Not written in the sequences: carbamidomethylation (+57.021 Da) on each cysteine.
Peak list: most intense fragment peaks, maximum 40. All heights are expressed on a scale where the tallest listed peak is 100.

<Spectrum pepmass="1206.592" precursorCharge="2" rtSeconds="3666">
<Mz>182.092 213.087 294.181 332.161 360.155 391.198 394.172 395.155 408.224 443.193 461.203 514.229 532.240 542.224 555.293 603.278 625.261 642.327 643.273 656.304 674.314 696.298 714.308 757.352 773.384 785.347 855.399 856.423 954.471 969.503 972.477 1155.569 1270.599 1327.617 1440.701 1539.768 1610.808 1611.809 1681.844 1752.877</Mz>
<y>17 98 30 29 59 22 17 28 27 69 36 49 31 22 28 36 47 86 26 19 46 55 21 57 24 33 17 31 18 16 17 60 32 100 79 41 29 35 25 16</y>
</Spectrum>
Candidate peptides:
- QAPDFTAAAVLGN[Deamidated]GEIVDSFNFK - 99%
Calculated mass: 2411.1645 Da
Backbone bonds with an ion: 15 of 22
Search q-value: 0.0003
Source protein: Thioredoxin peroxidase (VSAL_I2441, B6EK71)
Neutral mass: 2411.169 Da
Stretches of unproven order: Q1-T6, G14-E15, F22-K23
Marked peaks:
| m/z | ion |
|---|---|
| 182.092 | b2-H2O |
| 213.087 | int PD |
| 294.181 | y2 |
| 360.155 | int PDF |
| 391.198 | y3-NH3 |
| 394.172 | b4-H2O |
| 395.155 | b4-NH3 |
| 408.224 | y3 |
| 461.203 | int PDFT |
| 532.240 | int PDFTA |
| 542.224 | b5-NH3 |
| 555.293 | y4 |
| 603.278 | int PDFTAA |
| 642.327 | y5 |
| 643.273 | b6-NH3 |
| 714.308 | b7-NH3 |
| 757.352 | y6 |
| 785.347 | b8-NH3 |
| 855.399 | b9-H2O |
| 856.423 | y7 |
| 954.471 | b10-H2O |
| 969.503 | y8 |
| 972.477 | b10 |
| 1155.569 | y10 |
| 1270.599 | y11 |
| 1327.617 | y12 |
| 1440.701 | y13 |
| 1539.768 | y14 |
| 1610.808 | y15 |
| 1611.809 | y15 isotope |
| 1681.844 | y16 |
| 1752.877 | y17 |

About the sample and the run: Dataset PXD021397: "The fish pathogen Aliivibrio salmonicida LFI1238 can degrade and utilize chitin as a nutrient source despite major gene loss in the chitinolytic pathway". The sample was taken from Aliivibrio salmonicida LFI1238. Conditions of this sample: strain: LFI1238; medium: minimal medium with 1% beta-chitin as sole carbon source; time: mid-exponential phase. The proteins underwent trypsin digestion. These are HCD spectra acquired on Q Exactive.